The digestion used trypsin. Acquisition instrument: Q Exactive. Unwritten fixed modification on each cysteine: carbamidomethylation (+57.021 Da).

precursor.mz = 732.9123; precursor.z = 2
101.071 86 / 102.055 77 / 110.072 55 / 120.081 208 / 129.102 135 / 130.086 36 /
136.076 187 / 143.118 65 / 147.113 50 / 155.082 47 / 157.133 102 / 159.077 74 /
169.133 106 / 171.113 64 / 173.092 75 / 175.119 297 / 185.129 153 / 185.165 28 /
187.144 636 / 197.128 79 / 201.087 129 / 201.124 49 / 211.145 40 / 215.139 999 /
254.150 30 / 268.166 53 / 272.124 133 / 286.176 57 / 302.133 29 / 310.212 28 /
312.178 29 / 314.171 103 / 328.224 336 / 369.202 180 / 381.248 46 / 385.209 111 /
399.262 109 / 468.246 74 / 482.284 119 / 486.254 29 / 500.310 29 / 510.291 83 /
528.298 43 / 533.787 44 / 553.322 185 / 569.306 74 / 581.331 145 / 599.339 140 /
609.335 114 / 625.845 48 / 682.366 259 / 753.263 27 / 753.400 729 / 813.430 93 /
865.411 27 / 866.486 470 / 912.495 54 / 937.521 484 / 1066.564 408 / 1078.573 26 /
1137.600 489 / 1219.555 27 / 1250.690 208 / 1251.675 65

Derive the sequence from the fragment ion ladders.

With a charge of 2+, the precursor at m/z 732.9123 amounts to 1463.810 Da as a neutral molecule.

y ions read from the C-terminal end; the starting point is water plus a proton (19.018):
y1 175.119: +156.101 = R
y2 312.178: +137.059 = H
y3 369.202: +57.024 = G
y4 482.284: +113.082 = L/I
y5 553.322: +71.038 = A
y6 682.366: +129.044 = E
y7 753.400: +71.034 = A
y8 866.486: +113.086 = L/I
y9 937.521: +71.035 = A
y10 1066.564: +129.043 = E
y11 1137.600: +71.036 = A
y12 1250.690: +113.090 = L/I
Interval from the last y ion to the full peptide (MH+): 214.13 = maybe L/I + T; order not shown

b series | from N-terminus | start H+ (1.007):
b2 215.139: +214.132 = maybe L/I + T; order not shown
b3 328.224: +113.085 = L/I
b4 399.262: +71.038 = A
b5 528.298: +129.036 = E
b6 599.339: +71.041 = A
b 912.495: +313.156 = an unresolved gap

The steps fix {214.132}LAEALAEALGHR, where a mass stands for residues that they leave open. Any L could be I.

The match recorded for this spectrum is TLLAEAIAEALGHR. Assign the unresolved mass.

214.132 Da is TL, whose residues add up to 214.132.
Calculated mass 1463.810 Da; observed 1463.810 Da.

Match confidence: 0.99
Explained peaks: 102.055 immonium E; 110.072 immonium H; 143.118 int LG-CO; 157.133 int LA-CO; 171.113 int LG; 173.092 int AE-CO; 175.119 y1; 185.129 int LA; 187.144 a2; 197.128 b2-H2O; 201.087 int AE; 215.139 b2; 272.124 int AEA; 310.212 b3-H2O; 312.178 y2; 314.171 int LAE; 328.224 b3; 369.202 y3; 381.248 b4-H2O; 385.209 int LAEA; 399.262 b4; 482.284 y4; 500.310 a5; 510.291 b5-H2O; 528.298 b5; 533.787 y10 2+; 553.322 y5; 569.306 y11 2+; 581.331 b6-H2O; 599.339 b6; 625.845 y12 2+; 682.366 y6; 753.400 y7; 866.486 y8; 912.495 b9; 937.521 y9; 1066.564 y10; 1137.600 y11; 1250.690 y12